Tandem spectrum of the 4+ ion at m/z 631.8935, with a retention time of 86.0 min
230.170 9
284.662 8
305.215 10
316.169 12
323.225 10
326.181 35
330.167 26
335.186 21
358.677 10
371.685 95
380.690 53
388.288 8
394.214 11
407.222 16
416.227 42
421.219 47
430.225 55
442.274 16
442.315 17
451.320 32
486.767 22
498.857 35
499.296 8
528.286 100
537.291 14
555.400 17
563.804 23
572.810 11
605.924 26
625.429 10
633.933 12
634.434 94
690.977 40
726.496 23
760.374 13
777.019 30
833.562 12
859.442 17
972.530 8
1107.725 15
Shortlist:
#1 (tmtpro)-HGC(cam)TVLTALGTILK(tmtpro)K(tmtpro) (99%)
Modifications: a TMTpro tag on the N-terminus, carbamidomethylation on C3, a TMTpro tag on K14 and a TMTpro tag on K15
Matched intensity: 80%
Cleavages seen: 14 of 14
Source protein: Myoglobin (Mb, P04247)
Taxon: Mus musculus
Ions assigned:
230.170 9 unknown
284.662 8 unknown
305.215 10 cleaved tag
316.169 12 unknown
323.225 10 unknown
326.181 35 unknown
330.167 26 b3++
335.186 21 unknown
358.677 10 unknown
371.685 95 b4-H2O++
380.690 53 b4++
388.288 8 unknown
394.214 11 unknown
407.222 16 unknown
416.227 42 unknown
421.219 47 b5-H2O++
430.225 55 b5++
442.274 16 b1+
442.315 17 y2++
451.320 32 y1+
486.767 22 b6++
498.857 35 y3++
499.296 8 b2+
528.286 100 b7-H2O++
537.291 14 b7++
555.400 17 y4++
563.804 23 b8-H2O++
572.810 11 b8++
605.924 26 y5++
625.429 10 y6-H2O++
633.933 12 unknown
634.434 94 y6++
690.977 40 y7++
726.496 23 y8++
760.374 13 b4+
777.019 30 y9++
833.562 12 y10++
859.442 17 b5+
972.530 8 b6+
1107.725 15 unknown

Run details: The biological material was derived from Mus musculus. Sample details: material: heart. The proteins were cleaved with trypsin. Tandem mass spectra were obtained on Orbitrap Fusion Lumos by means of HCD fragmentation.